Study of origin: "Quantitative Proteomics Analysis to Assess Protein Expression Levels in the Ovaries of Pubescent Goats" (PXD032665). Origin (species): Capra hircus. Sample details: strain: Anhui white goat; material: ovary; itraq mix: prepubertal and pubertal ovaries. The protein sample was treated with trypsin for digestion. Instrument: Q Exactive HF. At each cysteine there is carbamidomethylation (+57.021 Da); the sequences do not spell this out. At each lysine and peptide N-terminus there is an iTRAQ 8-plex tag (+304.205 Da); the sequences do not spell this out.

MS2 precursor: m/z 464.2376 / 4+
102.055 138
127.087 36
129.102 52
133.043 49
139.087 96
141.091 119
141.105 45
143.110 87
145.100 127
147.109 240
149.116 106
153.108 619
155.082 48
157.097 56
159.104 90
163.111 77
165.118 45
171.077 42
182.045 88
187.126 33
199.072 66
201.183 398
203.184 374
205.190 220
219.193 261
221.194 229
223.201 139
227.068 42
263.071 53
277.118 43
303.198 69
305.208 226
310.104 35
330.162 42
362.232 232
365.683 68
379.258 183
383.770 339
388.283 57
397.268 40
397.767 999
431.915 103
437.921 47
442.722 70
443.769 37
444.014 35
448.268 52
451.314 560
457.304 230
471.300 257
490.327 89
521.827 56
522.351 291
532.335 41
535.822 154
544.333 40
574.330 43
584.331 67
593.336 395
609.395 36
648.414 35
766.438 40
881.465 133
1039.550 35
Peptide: GHCAPGMECVK (fairly confident, 90%)
PTMs: only the fixed ones
Chemical formula: C63[13C]14H128N22[15N]2O22S3
Backbone bonds with an ion: 5 of 10
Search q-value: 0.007
Taxon: Capra hircus
Observed mass: 1852.921 Da
Fragment ions: 102.055 [E immonium] | 133.043 [C(cam) immonium] | 305.208 [intact tag] | 330.162 [b3(2+)] | 362.232 [b1] | 365.683 [b4(2+)] | 442.722 [b6(2+)] | 451.314 [y1] | 471.300 [a2]